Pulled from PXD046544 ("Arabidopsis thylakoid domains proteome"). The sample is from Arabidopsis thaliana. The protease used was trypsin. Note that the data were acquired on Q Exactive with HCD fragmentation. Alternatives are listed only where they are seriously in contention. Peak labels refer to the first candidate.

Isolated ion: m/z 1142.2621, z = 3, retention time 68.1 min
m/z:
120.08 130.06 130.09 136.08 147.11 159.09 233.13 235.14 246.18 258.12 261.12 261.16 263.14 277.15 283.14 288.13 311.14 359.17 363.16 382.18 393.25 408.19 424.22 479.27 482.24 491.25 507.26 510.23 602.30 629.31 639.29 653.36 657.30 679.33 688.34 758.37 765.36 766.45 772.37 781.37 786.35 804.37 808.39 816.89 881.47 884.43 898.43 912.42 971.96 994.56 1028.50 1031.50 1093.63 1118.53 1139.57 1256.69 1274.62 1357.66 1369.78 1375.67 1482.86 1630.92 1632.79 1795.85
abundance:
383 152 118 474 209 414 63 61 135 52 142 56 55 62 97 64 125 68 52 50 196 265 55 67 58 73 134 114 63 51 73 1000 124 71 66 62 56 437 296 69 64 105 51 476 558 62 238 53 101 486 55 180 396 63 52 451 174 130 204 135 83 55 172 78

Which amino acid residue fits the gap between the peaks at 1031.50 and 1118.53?
Measured gap 87.03 versus residue mass 87.03: a match to serine (S).

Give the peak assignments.
y1 +K 147.11
y2 +V 246.18
y3 +F 393.25
y5 +PY 653.36
y6 +L 766.45
y7 +D 881.47
y8 +L 994.56
y9 +V 1093.63
y10 +Y 1256.69
y11 +L 1369.78
y12 +L 1482.86
b4 363.16
b5 +F 510.23
b6 +F 657.30
b7 +F 804.37
b10 +GGI 1031.50
b11 +S 1118.53
b13 +GV 1274.62
b14 +T 1375.67
b16 +WA 1632.79
b17 +Y 1795.85
y1-NH3 130.09
b3-H2O 288.13
b6-H2O 639.29
b7-H2O 786.35
b14-H2O 1357.66
a5 482.24
a6 629.31
internal PY-CO 233.13
internal YV-CO 235.14
internal WA 258.12
internal PY 261.12
internal FL 261.16
internal YV 263.14
internal LY 277.15
internal YF-CO 283.14
internal YF 311.14
internal TWA 359.17
internal AYF 382.18
internal PYF 408.19
internal YFL 424.22
internal YVLD 491.25
internal PYFV 507.26
Imm-F 120.08
Imm-Y 136.08
Imm-W 159.09

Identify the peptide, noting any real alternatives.
FTGGFFFGGISGVTWAYFLLYVLDLPYFVK
Confidence: 99%

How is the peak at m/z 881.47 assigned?
Assignment for m/z 881.47: y7, i.e. the last 7 residues (DLPYFVK), charge 1+.